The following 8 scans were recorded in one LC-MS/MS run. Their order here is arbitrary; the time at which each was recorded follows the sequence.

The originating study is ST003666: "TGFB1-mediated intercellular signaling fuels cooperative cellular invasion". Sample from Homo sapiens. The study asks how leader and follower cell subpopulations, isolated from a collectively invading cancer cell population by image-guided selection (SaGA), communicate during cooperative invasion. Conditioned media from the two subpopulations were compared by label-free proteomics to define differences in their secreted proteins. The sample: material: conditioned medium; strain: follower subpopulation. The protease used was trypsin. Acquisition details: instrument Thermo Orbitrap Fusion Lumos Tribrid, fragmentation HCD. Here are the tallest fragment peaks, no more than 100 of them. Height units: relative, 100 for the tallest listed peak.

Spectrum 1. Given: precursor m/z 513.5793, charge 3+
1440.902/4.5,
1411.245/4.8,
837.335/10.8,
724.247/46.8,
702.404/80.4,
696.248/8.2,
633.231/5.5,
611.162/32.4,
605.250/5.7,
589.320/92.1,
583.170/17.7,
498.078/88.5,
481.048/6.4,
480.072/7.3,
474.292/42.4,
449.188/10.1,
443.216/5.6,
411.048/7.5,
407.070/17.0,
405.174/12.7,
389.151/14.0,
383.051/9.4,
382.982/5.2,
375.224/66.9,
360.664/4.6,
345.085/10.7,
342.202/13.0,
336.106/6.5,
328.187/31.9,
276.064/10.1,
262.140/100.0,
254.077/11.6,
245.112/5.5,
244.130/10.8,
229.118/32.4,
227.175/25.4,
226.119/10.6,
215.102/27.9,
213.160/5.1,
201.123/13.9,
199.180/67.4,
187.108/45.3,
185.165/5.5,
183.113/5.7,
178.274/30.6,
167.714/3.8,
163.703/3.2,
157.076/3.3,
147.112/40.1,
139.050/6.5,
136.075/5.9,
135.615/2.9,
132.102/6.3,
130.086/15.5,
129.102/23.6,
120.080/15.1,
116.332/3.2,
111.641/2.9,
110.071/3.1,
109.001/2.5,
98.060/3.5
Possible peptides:
* LIC[Cysteinyl]C[Carbamidomethyl]DILDVLDK [0.90]
Peak annotations: y1 (147.11) | y2 (262.14) | y3 (375.22) | y4 (474.29) | y5 (589.32) | y6 (702.40) | b2 (227.18) | b3 (449.19) | b5 (724.25) | b6 (837.34) | y1-H2O (129.10) | y1-NH3 (130.09) | y2-H2O (244.13) | y2-NH3 (245.11) | a2 (199.18) | a5 (696.25) | internal-VL-CO (185.17) | internal-DV-CO (187.11) | internal-DI-CO (201.12) | internal-VL (213.16) | internal-DV (215.10) | internal-DI (229.12) | internal-C[Carbamidomethyl]D (276.06) | internal-LDV (328.19) | internal-IC[Cysteinyl] (336.11) | internal-DIL (342.20) | internal-C[Cysteinyl]C[Carbamidomethyl] (383.05) | internal-C[Carbamidomethyl]DI (389.15) | internal-DVLD (443.22) | internal-C[Cysteinyl]C[Carbamidomethyl]D (498.08) | internal-IC[Cysteinyl]C[Carbamidomethyl]D (611.16)
tR = 49.4 min

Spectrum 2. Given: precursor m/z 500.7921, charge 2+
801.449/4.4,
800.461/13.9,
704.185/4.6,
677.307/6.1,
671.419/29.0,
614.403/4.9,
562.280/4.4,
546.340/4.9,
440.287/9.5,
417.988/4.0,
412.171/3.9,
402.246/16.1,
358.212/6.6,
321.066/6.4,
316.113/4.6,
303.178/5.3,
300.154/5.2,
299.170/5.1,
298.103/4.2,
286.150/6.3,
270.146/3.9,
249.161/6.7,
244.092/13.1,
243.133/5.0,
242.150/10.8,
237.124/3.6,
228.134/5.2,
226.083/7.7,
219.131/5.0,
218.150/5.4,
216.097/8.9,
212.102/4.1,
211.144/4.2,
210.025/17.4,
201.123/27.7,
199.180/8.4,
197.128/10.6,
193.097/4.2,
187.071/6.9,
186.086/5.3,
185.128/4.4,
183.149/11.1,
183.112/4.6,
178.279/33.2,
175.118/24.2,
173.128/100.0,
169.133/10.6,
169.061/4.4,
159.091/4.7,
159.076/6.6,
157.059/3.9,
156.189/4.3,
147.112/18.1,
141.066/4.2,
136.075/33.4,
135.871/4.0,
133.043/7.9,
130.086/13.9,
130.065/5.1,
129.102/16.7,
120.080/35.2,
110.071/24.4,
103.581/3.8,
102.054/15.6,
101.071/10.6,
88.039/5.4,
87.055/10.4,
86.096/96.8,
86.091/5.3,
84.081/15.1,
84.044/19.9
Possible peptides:
* SLEGIVVQR [0.99]
Peak annotations: y1 (175.12) | y2 (303.18) | y3 (402.25) | y5 (614.40) | y6 (671.42) | y7 (800.46) | b2 (201.12) | y2-NH3 (286.15) | b2-H2O (183.11) | a2 (173.13) | internal-LEG (300.15) | internal-IVVQ (440.29) | E-H2O immonium (84.04) | L/I immonium (86.10) | Q immonium (101.07) | E immonium (102.05)
tR = 20.0 min

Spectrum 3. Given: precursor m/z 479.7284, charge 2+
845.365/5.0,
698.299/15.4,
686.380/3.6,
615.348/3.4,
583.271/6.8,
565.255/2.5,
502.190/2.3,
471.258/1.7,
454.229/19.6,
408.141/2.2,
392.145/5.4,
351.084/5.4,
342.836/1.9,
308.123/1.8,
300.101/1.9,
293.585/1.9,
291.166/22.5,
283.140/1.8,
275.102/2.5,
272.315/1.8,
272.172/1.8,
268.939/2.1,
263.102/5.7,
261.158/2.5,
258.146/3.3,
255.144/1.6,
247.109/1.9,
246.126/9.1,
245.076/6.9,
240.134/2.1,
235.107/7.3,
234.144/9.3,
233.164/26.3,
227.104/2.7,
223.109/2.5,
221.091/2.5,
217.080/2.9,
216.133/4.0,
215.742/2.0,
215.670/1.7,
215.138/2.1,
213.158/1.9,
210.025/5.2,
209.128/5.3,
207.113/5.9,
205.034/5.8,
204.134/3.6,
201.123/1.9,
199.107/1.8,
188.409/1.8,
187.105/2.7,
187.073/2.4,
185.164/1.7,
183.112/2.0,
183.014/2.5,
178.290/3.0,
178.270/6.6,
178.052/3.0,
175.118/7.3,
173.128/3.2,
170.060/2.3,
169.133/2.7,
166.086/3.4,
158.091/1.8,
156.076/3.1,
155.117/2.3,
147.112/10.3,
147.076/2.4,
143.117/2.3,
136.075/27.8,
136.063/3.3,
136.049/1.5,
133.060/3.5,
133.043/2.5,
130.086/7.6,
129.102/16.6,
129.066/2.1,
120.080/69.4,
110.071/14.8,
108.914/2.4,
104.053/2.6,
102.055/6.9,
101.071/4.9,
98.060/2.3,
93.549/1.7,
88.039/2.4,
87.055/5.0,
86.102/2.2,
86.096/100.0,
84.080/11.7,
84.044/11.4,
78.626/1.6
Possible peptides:
* LFDEYGSK [0.99]
Peak annotations: y1 (147.11) | y2 (234.14) | y3 (291.17) | y4 (454.23) | y5 (583.27) | y6 (698.30) | y7 (845.37) | b2 (261.16) | y1-H2O (129.10) | y1-NH3 (130.09) | y2-H2O (216.13) | y5-H2O (565.26) | a2 (233.16) | internal-DE-CO (217.08) | internal-YG (221.09) | internal-FD-CO (235.11) | internal-DE (245.08) | internal-FD (263.10) | internal-YGS (308.12) | internal-FDE (392.15) | internal-DEY (408.14) | E-H2O immonium (84.04) | K-NH3 immonium (84.08) | L/I immonium (86.10) | D immonium (88.04) | E immonium (102.06) | F immonium (120.08) | Y immonium (136.08)
tR = 13.1 min

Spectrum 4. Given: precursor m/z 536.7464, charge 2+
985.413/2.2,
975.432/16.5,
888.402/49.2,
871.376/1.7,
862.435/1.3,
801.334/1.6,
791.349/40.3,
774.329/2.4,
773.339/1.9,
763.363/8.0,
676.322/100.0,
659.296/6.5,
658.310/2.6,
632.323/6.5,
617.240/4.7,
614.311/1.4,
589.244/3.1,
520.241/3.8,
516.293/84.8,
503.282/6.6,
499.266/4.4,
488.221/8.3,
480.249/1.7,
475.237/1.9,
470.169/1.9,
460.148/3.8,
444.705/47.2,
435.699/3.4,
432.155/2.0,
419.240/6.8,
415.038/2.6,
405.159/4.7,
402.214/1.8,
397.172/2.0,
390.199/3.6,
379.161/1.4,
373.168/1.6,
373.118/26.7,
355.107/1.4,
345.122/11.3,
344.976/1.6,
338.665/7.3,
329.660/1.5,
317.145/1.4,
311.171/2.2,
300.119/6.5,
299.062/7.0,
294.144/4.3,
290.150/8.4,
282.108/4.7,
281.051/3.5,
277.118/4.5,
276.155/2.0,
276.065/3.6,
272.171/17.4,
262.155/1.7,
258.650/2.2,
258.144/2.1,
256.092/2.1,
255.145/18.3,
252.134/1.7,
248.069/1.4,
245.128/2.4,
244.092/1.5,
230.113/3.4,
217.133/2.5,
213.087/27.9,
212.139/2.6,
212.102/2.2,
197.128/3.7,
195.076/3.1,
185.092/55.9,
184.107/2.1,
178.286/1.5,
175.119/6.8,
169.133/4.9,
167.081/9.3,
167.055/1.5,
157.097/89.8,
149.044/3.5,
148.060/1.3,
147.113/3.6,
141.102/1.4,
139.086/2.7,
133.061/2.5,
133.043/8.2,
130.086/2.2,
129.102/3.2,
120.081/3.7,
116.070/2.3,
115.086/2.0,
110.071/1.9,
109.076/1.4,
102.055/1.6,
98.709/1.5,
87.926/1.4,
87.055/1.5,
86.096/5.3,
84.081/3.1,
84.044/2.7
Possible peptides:
* PSPDC[Carbamidomethyl]PFPR [0.99]
Peak annotations: y1 (175.12) | y2 (272.17) | y3 (419.24) | y4 (516.29) | y4++ (258.65) | y5 (676.32) | y5++ (338.67) | y6 (791.35) | y7 (888.40) | y7++ (444.71) | y8 (975.43) | y8++ (488.22) | b2 (185.09) | b4 (397.17) | y2-NH3 (255.15) | y3-NH3 (402.21) | y4-NH3 (499.27) | y5-NH3 (659.30) | y6-H2O (773.34) | y6-NH3 (774.33) | y7-NH3 (871.38) | y7-H2O++ (435.70) | b2-H2O (167.08) | b4-H2O (379.16) | a2 (157.10) | internal-PD (213.09) | internal-PF-CO (217.13) | internal-PF (245.13) | internal-DC[Carbamidomethyl]-CO (248.07) | internal-DC[Carbamidomethyl] (276.07) | internal-SPD-H2O (282.11) | internal-SPD (300.12) | internal-PDC[Carbamidomethyl] (373.12) | internal-C[Carbamidomethyl]PF (405.16) | internal-SPDC[Carbamidomethyl] (460.15) | internal-PDC[Carbamidomethyl]P (470.17) | internal-PDC[Carbamidomethyl]PF (617.24) | F immonium (120.08) | C(cam) immonium (133.04)
tR = 13.1 min

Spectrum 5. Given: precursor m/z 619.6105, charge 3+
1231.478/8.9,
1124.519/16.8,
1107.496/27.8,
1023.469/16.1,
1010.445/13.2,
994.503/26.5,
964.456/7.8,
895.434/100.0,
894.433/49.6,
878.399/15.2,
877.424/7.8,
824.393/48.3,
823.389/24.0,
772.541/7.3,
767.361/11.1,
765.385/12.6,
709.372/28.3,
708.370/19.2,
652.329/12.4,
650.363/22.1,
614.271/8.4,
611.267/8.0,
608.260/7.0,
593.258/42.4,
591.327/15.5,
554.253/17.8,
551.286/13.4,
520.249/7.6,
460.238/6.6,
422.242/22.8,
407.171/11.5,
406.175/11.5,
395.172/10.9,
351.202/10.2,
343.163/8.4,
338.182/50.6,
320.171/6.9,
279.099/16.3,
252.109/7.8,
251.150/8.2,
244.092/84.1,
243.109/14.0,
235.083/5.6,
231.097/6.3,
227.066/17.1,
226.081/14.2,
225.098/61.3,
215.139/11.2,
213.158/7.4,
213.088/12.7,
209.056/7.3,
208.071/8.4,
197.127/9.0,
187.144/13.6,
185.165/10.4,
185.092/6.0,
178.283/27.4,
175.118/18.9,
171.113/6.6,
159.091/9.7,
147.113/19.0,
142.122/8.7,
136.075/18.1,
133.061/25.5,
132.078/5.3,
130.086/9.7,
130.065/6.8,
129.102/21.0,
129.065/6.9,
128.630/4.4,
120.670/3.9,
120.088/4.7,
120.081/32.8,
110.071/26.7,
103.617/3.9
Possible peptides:
* NPTWNHPDQDTEAGFK [0.99]
Peak annotations: y1 (147.11) | y3 (351.20) | y4 (422.24) | y5 (551.29) | y6 (652.33) | y7 (767.36) | y9 (1010.45) | y10 (1107.50) | y10++ (554.25) | y1-H2O (129.10) | y1-NH3 (130.09) | y8-NH3 (878.40) | y11-NH3++ (614.27) | H immonium (110.07) | F immonium (120.08) | W immonium (159.09)
tR = 15.3 min

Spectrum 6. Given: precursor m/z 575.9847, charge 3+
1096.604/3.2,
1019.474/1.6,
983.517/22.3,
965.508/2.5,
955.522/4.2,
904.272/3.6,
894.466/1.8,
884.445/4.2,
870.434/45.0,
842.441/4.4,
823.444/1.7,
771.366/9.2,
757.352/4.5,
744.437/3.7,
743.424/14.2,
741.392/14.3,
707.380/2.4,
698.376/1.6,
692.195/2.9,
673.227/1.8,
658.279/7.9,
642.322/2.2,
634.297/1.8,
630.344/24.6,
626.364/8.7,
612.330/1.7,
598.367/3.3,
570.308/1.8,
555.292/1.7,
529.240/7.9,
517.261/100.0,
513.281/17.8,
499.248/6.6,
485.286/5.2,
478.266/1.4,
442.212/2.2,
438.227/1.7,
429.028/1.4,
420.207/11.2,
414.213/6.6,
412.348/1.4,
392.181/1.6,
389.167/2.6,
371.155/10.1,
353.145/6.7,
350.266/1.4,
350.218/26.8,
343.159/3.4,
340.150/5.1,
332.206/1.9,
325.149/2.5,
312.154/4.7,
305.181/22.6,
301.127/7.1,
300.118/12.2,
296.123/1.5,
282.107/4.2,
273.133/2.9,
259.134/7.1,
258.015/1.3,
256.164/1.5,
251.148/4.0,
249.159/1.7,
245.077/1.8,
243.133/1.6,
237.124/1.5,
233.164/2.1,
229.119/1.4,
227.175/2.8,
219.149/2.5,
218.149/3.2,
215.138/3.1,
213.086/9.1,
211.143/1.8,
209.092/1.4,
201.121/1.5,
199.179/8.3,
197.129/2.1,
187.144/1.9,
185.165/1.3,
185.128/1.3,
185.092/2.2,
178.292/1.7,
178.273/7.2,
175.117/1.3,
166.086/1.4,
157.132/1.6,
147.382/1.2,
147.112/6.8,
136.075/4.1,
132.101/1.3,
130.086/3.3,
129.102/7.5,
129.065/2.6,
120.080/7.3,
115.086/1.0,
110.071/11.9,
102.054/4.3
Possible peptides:
* VIHYIDELLIPDSAK [0.99]
Peak annotations: y1 (147.11) | y2 (218.15) | y3 (305.18) | y4 (420.21) | y5 (517.26) | y5++ (259.13) | y6 (630.34) | y7 (743.42) | b3 (350.22) | b4 (513.28) | b5 (626.36) | b6 (741.39) | b7 (870.43) | b8 (983.52) | b9 (1096.60) | y1-H2O (129.10) | y1-NH3 (130.09) | y2-NH3 (201.12) | y5-H2O (499.25) | y6-H2O (612.33) | b3-H2O (332.21) | b8-H2O (965.51) | a2 (185.17) | a4 (485.29) | a5 (598.37) | a7 (842.44) | a8 (955.52) | p-NH3+++ (570.31) | internal-PD-CO (185.09) | internal-LL-CO (199.18) | internal-IP (211.14) | internal-PD (213.09) | internal-EL-CO (215.14) | internal-LL (227.18) | internal-ID (229.12) | internal-EL (243.13) | internal-DE (245.08) | internal-IH (251.15) | internal-HY-CO (273.13) | internal-PDS-H2O (282.11) | internal-PDS (300.12) | internal-HY (301.13) | internal-PDSA (371.16) | internal-YID (392.18) | internal-IHY (414.21) | internal-HYID (529.24) | E immonium (102.05) | H immonium (110.07) | Y immonium (136.08)
tR = 42.7 min

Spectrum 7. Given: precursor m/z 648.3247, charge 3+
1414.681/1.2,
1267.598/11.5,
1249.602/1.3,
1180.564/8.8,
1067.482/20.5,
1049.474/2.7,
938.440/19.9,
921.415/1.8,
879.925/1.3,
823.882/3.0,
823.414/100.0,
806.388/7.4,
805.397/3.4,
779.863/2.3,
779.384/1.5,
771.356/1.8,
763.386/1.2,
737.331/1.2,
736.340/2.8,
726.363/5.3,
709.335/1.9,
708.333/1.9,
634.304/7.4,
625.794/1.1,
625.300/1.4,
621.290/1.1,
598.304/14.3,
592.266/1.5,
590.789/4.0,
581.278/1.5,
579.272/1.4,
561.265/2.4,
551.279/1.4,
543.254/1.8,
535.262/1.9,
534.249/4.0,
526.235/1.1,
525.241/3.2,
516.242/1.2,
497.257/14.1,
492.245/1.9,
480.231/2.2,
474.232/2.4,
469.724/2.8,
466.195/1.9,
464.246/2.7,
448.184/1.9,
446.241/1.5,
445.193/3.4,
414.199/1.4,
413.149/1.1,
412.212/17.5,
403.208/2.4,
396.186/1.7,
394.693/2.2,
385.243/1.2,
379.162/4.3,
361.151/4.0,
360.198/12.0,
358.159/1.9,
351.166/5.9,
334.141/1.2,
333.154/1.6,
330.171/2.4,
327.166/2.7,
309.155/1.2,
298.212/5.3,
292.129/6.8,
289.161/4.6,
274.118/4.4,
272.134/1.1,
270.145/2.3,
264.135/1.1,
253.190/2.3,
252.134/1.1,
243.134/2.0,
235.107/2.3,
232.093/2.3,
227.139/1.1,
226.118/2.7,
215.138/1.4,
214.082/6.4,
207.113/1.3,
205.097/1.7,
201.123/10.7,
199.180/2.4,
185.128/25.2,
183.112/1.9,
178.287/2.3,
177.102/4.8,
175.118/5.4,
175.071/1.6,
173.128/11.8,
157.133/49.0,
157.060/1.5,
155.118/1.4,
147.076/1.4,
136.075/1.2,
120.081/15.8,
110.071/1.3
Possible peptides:
* ALLSSGFSLEDPQTHANR [0.99]
Peak annotations: y1 (175.12) | y2 (289.16) | y3 (360.20) | y4 (497.26) | y5 (598.30) | y6 (726.36) | y7 (823.41) | y7++ (412.21) | y8 (938.44) | y8++ (469.72) | y9 (1067.48) | y9++ (534.25) | y10 (1180.56) | y10++ (590.79) | y11 (1267.60) | y11++ (634.30) | y14++ (779.86) | y16++ (879.93) | b2 (185.13) | b3 (298.21) | b4 (385.24) | y2-NH3 (272.13) | y4-NH3 (480.23) | y5-NH3 (581.28) | y6-NH3 (709.34) | y7-H2O (805.40) | y7-NH3 (806.39) | y7-H2O++ (403.21) | y8-NH3 (921.42) | y9-H2O (1049.47) | y9-H2O++ (525.24) | y11-H2O++ (625.30) | y11-NH3++ (625.79) | y14-NH3++ (771.36) | a2 (157.13) | internal-SS-CO (147.08) | internal-SS-H2O (157.06) | internal-LS-CO (173.13) | internal-SS (175.07) | internal-GF-CO (177.10) | internal-LS-H2O (183.11) | internal-LS (201.12) | internal-GF (205.10) | internal-FS-CO (207.11) | internal-SSG-H2O (214.08) | internal-LE-CO (215.14) | internal-PQ (226.12) | internal-SSG (232.09) | internal-FS (235.11) | internal-LE (243.13) | internal-SGF-H2O (274.12) | internal-SGF (292.13) | internal-PQT-H2O (309.16) | internal-PQT (327.17) | internal-LED (358.16) | internal-SSGF (379.16) | internal-SLED (445.19) | internal-PQTHA (535.26) | H immonium (110.07) | F immonium (120.08)
tR = 31.0 min

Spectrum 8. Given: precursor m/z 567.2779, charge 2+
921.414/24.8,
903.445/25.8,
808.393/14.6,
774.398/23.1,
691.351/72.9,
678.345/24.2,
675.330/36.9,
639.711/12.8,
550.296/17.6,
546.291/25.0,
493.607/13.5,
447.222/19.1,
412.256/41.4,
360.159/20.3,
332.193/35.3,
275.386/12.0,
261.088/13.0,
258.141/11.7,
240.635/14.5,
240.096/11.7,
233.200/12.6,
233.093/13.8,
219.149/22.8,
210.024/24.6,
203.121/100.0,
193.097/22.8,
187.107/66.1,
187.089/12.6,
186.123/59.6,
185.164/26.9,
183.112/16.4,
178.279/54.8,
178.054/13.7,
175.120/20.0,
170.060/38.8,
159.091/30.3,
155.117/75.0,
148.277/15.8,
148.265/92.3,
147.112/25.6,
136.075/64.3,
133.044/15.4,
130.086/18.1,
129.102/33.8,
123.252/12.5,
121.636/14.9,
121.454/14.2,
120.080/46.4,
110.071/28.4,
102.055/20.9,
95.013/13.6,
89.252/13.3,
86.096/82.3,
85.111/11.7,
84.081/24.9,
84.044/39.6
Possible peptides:
* VMEVEVDGQK [0.99]
Peak annotations: y1 (147.11) | y3 (332.19) | y4 (447.22) | y5 (546.29) | y6 (675.33) | y7 (774.40) | y8 (903.45) | b3 (360.16) | y1-H2O (129.10) | y1-NH3 (130.09) | y2-NH3 (258.14) | a2 (203.12) | E-H2O immonium (84.04) | K-NH3 immonium (84.08) | E immonium (102.06)
tR = 12.3 min